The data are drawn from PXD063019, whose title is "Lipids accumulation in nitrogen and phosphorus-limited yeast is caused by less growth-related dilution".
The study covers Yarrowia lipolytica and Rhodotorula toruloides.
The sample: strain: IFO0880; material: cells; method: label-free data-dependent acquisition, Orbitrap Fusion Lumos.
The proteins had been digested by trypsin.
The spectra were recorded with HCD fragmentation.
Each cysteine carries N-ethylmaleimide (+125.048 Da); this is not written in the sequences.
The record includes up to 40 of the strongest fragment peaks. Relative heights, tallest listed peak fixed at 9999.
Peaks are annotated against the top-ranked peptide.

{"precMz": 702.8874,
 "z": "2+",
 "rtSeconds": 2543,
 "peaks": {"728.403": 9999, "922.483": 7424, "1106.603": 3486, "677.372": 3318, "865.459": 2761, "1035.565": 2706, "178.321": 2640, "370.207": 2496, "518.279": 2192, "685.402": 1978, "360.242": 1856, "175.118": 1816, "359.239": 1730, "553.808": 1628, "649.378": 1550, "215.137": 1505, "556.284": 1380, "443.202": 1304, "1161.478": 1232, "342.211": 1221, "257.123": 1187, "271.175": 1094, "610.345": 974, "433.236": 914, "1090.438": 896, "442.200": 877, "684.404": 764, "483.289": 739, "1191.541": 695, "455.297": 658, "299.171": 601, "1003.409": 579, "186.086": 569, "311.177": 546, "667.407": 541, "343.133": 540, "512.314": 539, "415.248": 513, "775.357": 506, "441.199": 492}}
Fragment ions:
ion	m/z
y1 +R	175.118
y8	728.403
y9 +H	865.459
y9++	433.236
y10 +G	922.483
y11 +L	1035.565
y12 +A	1106.603
y12++	553.808
y13++ +I	610.345
b3 +GGA	186.086
b4 +I	299.171
b5 +A	370.207
b6 +L	483.289
b8 +GH	677.372
a4	271.175
a5	342.211
a6	455.297
a8	649.378
Sequence: GGAIALGHPLGATGGR (confidence 90%)
Molecular formula: C60H101N21O18 | Precursor error: -2.2 ppm | Explained intensity: 64% | Bonds covered: 7 of 15 | Order not shown by the fragments: G1-A3, P9-G15